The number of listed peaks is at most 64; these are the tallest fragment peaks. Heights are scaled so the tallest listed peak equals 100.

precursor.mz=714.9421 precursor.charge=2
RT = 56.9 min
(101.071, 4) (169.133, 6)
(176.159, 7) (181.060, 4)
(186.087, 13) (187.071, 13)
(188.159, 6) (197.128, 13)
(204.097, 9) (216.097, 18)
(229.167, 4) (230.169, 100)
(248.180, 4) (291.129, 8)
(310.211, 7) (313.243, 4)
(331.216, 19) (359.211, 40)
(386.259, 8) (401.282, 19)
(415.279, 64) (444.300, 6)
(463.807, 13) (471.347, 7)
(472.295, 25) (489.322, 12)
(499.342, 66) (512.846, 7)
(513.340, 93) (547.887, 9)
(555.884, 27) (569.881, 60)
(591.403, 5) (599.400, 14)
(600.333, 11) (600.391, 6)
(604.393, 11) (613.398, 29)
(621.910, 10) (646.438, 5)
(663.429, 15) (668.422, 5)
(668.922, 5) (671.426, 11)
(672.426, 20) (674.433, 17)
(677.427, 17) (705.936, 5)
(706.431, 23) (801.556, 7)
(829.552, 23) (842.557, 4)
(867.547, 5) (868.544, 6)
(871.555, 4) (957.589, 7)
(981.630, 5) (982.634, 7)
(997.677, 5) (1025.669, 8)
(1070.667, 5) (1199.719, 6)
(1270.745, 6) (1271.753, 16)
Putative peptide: [+229.1629]-ELK[+229.1629]PVLSQG (confidence 0.99)
Monoisotopic mass: 1427.8754 Da | Intensity explained: 60% | Backbone bonds with an ion: 8 of 8 | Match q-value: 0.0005 | Protein's organism: Mus musculus | Precursor neutral mass: 1427.870 Da | Residues whose order the peaks leave open: none
Fragment matches: 101.071 = Imm-Q | 169.133 = internal PV-28 | 186.087 = y2-18 | 187.071 = y2-17 | 197.128 = internal PV | 204.097 = y2 | 216.097 = internal SQ | 230.169 = cleaved tag | 291.129 = y3 | 310.211 = internal PVL | 331.216 = a1 | 359.211 = b1 | 444.300 = a2 | 463.807 = b4^2 | 471.347 = internal LK[+229.1629] | 472.295 = b2 | 513.340 = b5^2 | 569.881 = b6^2 | 600.333 = y6 | 604.393 = b7-18^2 | 613.398 = b7^2 | 668.422 = b8-18^2 | 668.922 = b8-18^2+i | 677.427 = b8^2 | 705.936 = p-18^2 | 706.431 = p-17^2 | 801.556 = a3 | 829.552 = b3 | 957.589 = y7 | 997.677 = a5 | 1025.669 = b5 | 1070.667 = y8

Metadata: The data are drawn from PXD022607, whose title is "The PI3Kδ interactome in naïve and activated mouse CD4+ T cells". The sample analysed here came from Mus musculus. Recorded for this sample: material: CD4+ T cell blasts; extract: streptavidin affinity purification; mixed: p110δ-AviTag vs control pull-down, unstimulated vs TCR-stimulated. For digestion, trypsin was used. MS/MS on Q Exactive Plus, fragmentation by HCD.